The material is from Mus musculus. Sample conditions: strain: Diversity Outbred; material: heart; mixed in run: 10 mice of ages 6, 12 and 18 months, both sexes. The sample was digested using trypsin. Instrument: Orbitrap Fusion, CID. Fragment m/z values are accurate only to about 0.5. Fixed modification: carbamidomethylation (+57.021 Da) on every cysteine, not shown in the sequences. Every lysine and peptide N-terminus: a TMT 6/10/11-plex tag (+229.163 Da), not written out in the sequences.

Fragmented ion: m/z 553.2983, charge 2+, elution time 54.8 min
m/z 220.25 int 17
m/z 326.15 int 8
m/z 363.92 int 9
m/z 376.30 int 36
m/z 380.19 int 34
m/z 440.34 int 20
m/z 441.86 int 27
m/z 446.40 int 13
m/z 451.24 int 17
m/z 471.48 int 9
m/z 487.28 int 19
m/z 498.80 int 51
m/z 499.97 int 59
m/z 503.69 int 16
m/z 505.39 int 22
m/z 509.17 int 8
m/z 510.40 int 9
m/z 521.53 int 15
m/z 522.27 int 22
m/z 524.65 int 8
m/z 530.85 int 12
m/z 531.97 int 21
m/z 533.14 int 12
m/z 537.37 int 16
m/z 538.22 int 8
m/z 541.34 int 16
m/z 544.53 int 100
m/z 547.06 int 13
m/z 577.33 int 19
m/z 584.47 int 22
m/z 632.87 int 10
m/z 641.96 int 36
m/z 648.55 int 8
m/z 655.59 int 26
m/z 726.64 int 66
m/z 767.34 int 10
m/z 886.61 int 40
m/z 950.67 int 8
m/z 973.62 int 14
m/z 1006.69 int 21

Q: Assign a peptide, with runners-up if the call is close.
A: LQIAACSN (0.99)

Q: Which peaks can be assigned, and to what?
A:
y2 220.25
y3 380.19
y4 451.24
b2 471.48
y5 522.27
prec-H2O^2 544.53
b3 584.47
b4 655.59
b5 726.64
b6 886.61
b7 973.62

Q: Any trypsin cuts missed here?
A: No missed sites.